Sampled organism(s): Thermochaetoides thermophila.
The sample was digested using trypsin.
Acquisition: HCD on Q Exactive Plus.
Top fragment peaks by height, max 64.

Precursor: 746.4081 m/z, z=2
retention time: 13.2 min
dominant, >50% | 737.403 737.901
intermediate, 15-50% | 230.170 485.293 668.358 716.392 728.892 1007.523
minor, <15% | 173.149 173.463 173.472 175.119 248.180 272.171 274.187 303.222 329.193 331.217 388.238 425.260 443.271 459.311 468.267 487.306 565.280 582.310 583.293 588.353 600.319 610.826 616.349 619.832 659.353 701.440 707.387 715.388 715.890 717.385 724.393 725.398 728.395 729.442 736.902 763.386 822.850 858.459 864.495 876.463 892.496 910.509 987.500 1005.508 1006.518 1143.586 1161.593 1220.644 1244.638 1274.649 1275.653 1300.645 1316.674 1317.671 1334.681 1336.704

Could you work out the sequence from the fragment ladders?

The precursor at m/z 746.4081 with charge 2+ has a neutral mass of 1490.802 Da.

From the C-terminus, the y series, with water plus one proton (19.018) as its origin:
y1 175.119: +156.101 = R
y2 272.171: +97.052 = P
y4 485.293: +213.122 = a gap that may be G + R, or N + V (this step gives no order)
y5 600.319: +115.026 = maybe D
y6 763.386: +163.067 = Y
y7 876.463: +113.077 = L/I
y8 1005.508: +129.045 = E
y(n) 1161.593: +156.085 = a gap that may be R, or G + V (this step gives no order)
End of the y ladder to MH+: 330.22 = T with the terminal +229.16

b-ion ladder, read starting at the N-terminus, from a single proton (1.007):
b1 331.217: +330.210 = T with the terminal +229.16
b2 388.238: +57.021 = G
b3 487.306: +99.068 = V
b4 616.349: +129.043 = E
b6 892.496: +276.147 = a gap that may be L/I + Y (this step gives no order)
b7 1007.523: +115.027 = maybe D
b9 1220.644: +213.121 = a gap that may be G + R, or N + V (this step gives no order)
Between the last b ion and the whole peptide (MH+ - H2O): 253.15 = a gap that may be P + R (this step gives no order)

What the steps support is [+229.1629]-TGVELY<115.027><213.121>PR; they leave the rest open. Each L may be isoleucine.

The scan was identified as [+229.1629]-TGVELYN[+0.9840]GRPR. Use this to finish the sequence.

- N[+0.9840]: calculated 115.027, observed 115.027
- GR: calculated 213.123, observed 213.121
The peptide's calculated mass is 1490.804 Da.

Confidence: confident
Explained peaks:
175.119 → y1
230.170 → intact tag
272.171 → y2
303.222 → a1
331.217 → b1
388.238 → b2
459.311 → a3
468.267 → y4-NH3
485.293 → y4
487.306 → b3
583.293 → y5-NH3
588.353 → a4
600.319 → y5
610.826 → b9++
616.349 → b4
659.353 → b10++
737.403 → p-H2O++
737.901 → p-NH3++
763.386 → y6
864.495 → a6
876.463 → y7
892.496 → b6
987.500 → y8-H2O
1005.508 → y8
1006.518 → y8 isotope
1007.523 → b7
1143.586 → y10-H2O
1161.593 → y10
1220.644 → b9